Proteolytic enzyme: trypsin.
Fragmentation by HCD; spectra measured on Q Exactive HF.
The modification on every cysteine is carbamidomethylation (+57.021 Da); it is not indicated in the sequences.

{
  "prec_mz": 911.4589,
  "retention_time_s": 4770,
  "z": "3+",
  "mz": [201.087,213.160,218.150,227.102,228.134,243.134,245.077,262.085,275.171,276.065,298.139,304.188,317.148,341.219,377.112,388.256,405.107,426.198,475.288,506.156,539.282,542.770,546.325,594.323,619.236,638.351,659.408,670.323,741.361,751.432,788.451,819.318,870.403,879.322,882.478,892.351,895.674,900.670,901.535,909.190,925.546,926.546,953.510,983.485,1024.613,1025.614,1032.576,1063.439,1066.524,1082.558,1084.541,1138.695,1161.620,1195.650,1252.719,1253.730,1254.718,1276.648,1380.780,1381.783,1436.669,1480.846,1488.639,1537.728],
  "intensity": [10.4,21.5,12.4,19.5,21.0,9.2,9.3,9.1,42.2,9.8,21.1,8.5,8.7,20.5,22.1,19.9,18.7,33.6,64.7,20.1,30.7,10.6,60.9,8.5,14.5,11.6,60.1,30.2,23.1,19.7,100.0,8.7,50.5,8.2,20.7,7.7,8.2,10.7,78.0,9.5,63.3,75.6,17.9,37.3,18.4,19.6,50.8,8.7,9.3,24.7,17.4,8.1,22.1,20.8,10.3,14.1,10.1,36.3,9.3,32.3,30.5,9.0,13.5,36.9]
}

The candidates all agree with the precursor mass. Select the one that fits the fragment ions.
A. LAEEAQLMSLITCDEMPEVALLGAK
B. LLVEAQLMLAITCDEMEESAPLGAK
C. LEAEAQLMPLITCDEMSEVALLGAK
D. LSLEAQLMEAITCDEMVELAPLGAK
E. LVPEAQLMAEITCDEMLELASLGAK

Answer: E
Count the b and y ions that match: 3 for A, 3 for B, 5 for C, 3 for D and 20 for E.

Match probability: 0.99
Assignments:
| m/z | ion |
|---|---|
| 201.087 | internal EA |
| 213.160 | b2 |
| 218.150 | y2 |
| 227.102 | internal PE |
| 243.134 | internal EI |
| 245.077 | internal DE |
| 262.085 | internal TC |
| 275.171 | y3 |
| 276.065 | internal CD |
| 298.139 | internal PEA |
| 377.112 | internal TCD |
| 388.256 | y4 |
| 405.107 | internal CDE |
| 426.198 | internal PEAQ |
| 475.288 | y5 |
| 506.156 | internal TCDE |
| 539.282 | internal PEAQL |
| 546.325 | y6 |
| 638.351 | b6 |
| 659.408 | y7 |
| 670.323 | internal PEAQLM |
| 751.432 | b7 |
| 788.451 | y8 |
| 882.478 | b8 |
| 901.535 | y9 |
| 953.510 | b9 |
| 1032.576 | y10 |
| 1082.558 | b10 |
| 1161.620 | y11 |
| 1195.650 | b11 |
| 1276.648 | y12 |
| 1436.669 | y13 |
| 1537.728 | y14 |